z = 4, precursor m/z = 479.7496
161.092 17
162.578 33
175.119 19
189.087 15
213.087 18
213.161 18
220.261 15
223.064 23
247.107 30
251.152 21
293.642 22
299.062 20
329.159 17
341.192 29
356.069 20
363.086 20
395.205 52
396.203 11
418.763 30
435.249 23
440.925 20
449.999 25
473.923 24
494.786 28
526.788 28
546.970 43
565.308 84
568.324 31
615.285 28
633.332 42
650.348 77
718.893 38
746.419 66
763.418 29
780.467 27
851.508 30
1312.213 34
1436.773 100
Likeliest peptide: STQYPDVHHAIVNLHGK
Reliability: good
Mods: none
Calculated mass: 1914.9700 Da
Error: -0.4 ppm
Share of listed intensity explained: 26%
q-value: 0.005
Cleavage: one end was not made by the enzyme
Residues the ladder does not order: S1-T2, Q3-Y4, P5-H8, I11-V12, N13-L14, H15-K17
Explained peaks:
y3: 341.192
y5: 568.324
y7: 780.467
y8: 851.508
y9^2: 494.786
y13: 1436.773
y13^2: 718.893
b2: 189.087
a2: 161.092

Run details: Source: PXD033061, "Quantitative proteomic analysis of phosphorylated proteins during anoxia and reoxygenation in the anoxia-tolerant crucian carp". The sample under study is from Carassius carassius. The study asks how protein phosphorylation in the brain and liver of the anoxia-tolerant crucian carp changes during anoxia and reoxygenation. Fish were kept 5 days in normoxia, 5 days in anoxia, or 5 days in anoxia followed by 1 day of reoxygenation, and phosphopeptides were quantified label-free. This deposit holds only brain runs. Recorded for this sample: material: brain; extract: phosphopeptides (TiO2 enrichment). The digesting enzyme was trypsin. The experiment used Q Exactive as its mass spectrometer.